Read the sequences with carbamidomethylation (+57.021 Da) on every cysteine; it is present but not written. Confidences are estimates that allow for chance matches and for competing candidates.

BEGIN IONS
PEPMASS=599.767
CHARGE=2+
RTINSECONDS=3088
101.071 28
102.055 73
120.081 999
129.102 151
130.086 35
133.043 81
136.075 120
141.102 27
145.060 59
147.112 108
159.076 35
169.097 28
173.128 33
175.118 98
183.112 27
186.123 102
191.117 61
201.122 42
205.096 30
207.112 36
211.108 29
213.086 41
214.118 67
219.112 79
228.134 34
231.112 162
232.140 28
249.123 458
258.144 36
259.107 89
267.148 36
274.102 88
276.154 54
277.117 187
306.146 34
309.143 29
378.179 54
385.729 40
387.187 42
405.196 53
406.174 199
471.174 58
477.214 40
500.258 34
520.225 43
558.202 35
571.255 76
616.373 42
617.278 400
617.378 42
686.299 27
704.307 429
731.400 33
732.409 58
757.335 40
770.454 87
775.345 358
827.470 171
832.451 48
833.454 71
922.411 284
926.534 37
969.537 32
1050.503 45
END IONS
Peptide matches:
1) EFFASPDEEK (almost certain, 99%)
Molecular formula: C54H75N11O20; Monoisotopic mass: 1197.5190 Da; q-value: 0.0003; Precursor neutral mass: 1197.519 Da; Residues whose order the peaks leave open: E1-F2
Peak identities: 147.112 y1, 276.154 y2, 405.196 y3, 520.225 y4, 617.278 y5, 309.143 y5 2+, 704.307 y6, 775.345 y7, 922.411 y8, 277.117 b2, 129.102 y1-H2O, 130.086 y1-NH3, 258.144 y2-H2O, 387.187 y3-H2O, 686.299 y6-H2O, 757.335 y7-H2O, 259.107 b2-H2O, 406.174 b3-H2O, 477.214 b4-H2O, 102.055 a1, 249.123 a2, 159.076 int. AS, 191.117 int. FA-CO, 213.086 int. PD, 219.112 int. FA, 306.146 int. FAS, 471.174 int. PDEE, 120.081 imm F
Likely interfering peptide: SGEVGPSANLIR, 2+, precursor 600.32. Ions: 145.060 b2, 175.118 y1, 274.102 b3, 770.454 y7, 827.470 y8, 926.534 y9

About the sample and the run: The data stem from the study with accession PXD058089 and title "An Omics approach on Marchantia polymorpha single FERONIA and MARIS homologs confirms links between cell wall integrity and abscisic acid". Organism: Marchantia polymorpha. The peptides come from proteins digested with trypsin. The spectra come from Q Exactive Plus, and fragmentation was by HCD.